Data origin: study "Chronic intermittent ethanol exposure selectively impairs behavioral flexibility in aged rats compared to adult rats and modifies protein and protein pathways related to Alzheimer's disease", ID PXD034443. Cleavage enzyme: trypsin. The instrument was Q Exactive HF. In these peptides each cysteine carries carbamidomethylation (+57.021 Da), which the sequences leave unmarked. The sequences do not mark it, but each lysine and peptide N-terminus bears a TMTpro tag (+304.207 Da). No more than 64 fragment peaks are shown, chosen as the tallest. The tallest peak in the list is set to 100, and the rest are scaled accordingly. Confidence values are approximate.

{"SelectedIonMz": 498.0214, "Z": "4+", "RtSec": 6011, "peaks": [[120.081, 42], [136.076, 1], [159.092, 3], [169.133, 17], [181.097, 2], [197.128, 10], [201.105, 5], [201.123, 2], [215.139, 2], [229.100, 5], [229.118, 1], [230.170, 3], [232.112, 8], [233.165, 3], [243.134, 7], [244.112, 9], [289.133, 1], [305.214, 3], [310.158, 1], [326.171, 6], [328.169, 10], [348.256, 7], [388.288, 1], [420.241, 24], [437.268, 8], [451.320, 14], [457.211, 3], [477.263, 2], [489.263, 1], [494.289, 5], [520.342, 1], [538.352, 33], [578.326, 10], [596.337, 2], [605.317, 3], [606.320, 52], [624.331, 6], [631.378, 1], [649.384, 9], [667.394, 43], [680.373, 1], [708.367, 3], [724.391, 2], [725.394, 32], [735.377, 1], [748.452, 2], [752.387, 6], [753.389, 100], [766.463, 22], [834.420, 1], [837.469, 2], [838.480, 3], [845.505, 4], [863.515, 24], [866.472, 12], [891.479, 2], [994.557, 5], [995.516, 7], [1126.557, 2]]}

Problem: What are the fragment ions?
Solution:
451.320,y_1 +K
538.352,y_2 +S
667.394,y_3 +E
766.463,y_4 +V
863.515,y_5 +P
994.557,y_6 +M
420.241,b_1 +D
606.320,b_2 +W
753.389,b_3 +F
866.472,b_4 +I
995.516,b_5 +E
1126.557,b_6 +M
520.342,y_2-H2O
649.384,y_3-H2O
748.452,y_4-H2O
845.505,y_5-H2O
735.377,b_3-H2O
578.326,a_2
725.394,a_3
838.480,a_4
169.133,int PV-CO
197.128,int PV
201.105,int MP-CO
201.123,int VE-CO
215.139,int IE-CO
229.100,int MP
229.118,int VE
243.134,int IE
326.171,int PVE
328.169,int MPV
457.211,int EMPV
120.081,immonium F
159.092,immonium W
305.214,whole tag

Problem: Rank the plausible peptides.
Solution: DWFIEMPVESK, probability 99%

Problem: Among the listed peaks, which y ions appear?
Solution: y1, y2, y3, y4, y5 and y6.